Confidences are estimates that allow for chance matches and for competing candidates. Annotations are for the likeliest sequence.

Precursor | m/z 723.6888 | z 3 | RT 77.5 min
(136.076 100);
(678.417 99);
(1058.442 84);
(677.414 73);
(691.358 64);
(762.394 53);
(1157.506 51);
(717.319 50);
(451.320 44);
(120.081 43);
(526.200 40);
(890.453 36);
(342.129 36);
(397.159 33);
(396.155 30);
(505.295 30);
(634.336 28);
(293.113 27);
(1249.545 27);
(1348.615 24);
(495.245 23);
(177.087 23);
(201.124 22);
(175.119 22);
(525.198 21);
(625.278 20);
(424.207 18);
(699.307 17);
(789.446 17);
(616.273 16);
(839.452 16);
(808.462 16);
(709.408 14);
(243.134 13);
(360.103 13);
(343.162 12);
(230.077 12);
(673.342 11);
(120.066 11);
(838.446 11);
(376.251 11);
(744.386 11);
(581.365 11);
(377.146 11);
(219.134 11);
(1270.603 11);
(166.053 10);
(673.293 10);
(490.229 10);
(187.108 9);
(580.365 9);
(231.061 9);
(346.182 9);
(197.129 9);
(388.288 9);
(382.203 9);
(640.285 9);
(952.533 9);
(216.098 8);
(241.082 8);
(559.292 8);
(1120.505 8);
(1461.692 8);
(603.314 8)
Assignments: b4+ = 691.358, b5+ = 762.394, imm(F) = 120.081, b6+ = 890.453, b2+ = 505.295, b3+ = 634.336, b9+ = 1249.545, b10+ = 1348.615, y2-H2O+ = 201.124, internal-DDE = 360.103, internal-LDN = 343.162, b4-H2O+ = 673.342, y1+ = 120.066, b1+ = 376.251, b5-H2O+ = 744.386, internal-DNF = 377.146, y2+ = 219.134, internal-LDNF = 490.229, b8+ = 1120.505, b11+ = 1461.692
First choice: (+304.21)-AEEGAQDDEVLLDNFVT - almost certain, 99%
PTMs: a TMTpro tag on the N-terminus | Intensity explained: 29% | Bonds covered: 12 of 16 | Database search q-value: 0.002 | Taxon: Mus musculus | Neutral mass: 2168.045 Da | Specificity: one end was not made by the enzyme | Stretches of unproven order: L12-F15

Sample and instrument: The sample was sourced from Mus musculus. The enzyme used for digestion was trypsin. Peptides were fragmented with HCD.